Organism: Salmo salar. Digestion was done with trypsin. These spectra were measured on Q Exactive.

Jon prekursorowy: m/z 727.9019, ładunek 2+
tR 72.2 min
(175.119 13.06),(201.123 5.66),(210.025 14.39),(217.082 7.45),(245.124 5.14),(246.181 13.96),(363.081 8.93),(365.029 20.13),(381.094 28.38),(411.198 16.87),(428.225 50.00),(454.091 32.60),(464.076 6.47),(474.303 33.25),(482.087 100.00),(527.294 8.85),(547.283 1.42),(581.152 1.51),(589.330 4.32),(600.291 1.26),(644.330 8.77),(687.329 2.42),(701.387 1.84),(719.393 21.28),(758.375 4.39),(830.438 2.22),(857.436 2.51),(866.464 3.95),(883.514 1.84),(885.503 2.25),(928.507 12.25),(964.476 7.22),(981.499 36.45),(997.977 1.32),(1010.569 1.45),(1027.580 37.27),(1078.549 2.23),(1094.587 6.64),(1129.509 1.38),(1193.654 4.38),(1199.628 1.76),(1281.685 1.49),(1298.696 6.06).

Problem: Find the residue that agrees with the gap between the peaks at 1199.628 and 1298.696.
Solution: A gap of 99.068 fits valine (V), residue mass 99.068.

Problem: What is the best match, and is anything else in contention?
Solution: RVGDVPLEDIVSR (very strong)

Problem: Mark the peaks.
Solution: 428.23 is b4, 1027.58 is y9, 981.50 is b9, 474.30 is y4, 719.39 is precursor-NH3++, 411.20 is b4-NH3, 175.12 is y1, 928.51 is y8, 527.29 is b5, 964.48 is b9-NH3, 1094.59 is b10, 1298.70 is y12, 245.12 is y2-NH3, 1193.65 is b11, 589.33 is y5, 1199.63 is y11